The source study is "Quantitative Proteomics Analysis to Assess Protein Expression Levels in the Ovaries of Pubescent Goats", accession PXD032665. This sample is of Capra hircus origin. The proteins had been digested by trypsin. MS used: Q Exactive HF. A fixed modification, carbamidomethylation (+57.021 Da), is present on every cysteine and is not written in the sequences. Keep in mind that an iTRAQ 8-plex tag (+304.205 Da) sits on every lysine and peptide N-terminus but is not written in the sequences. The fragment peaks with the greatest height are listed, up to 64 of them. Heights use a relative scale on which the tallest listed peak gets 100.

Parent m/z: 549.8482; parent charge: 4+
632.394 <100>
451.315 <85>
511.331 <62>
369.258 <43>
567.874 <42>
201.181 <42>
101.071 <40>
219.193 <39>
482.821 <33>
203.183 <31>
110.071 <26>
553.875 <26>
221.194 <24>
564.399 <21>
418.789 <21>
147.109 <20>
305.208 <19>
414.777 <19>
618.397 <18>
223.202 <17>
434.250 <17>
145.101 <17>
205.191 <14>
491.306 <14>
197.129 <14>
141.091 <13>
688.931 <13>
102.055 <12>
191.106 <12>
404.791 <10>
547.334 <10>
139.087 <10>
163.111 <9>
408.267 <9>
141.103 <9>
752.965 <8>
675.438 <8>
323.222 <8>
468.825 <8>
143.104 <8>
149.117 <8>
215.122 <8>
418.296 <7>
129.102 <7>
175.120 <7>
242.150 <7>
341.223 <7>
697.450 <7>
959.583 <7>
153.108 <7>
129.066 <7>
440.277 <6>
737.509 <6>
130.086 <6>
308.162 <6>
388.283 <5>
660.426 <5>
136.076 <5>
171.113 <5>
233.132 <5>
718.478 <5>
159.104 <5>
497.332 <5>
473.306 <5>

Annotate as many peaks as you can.
- b6²⁺, 632.394
- y1, 451.315
- b4²⁺, 511.331
- b1²⁺, 369.258
- b5²⁺, 567.874
- imm Q, 101.071
- b3²⁺, 482.821
- y2, 564.399
- b2²⁺, 418.789
- tag ion, 305.208
- b7²⁺, 688.931
- imm E, 102.055
- b8²⁺, 752.965
- internal LQ, 242.150
- b1, 737.509
- internal GL, 171.113

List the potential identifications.
#1 KVQGLELQQIK (confidence 99%)

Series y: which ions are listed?
y1 and y2.

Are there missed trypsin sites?
Missed sites: 1, after K1.

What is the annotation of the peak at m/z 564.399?
m/z 564.399: y2, the last 2 residues (IK), charge 1+.

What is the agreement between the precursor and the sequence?
Expected m/z 549.8515; deviation -6.0 ppm.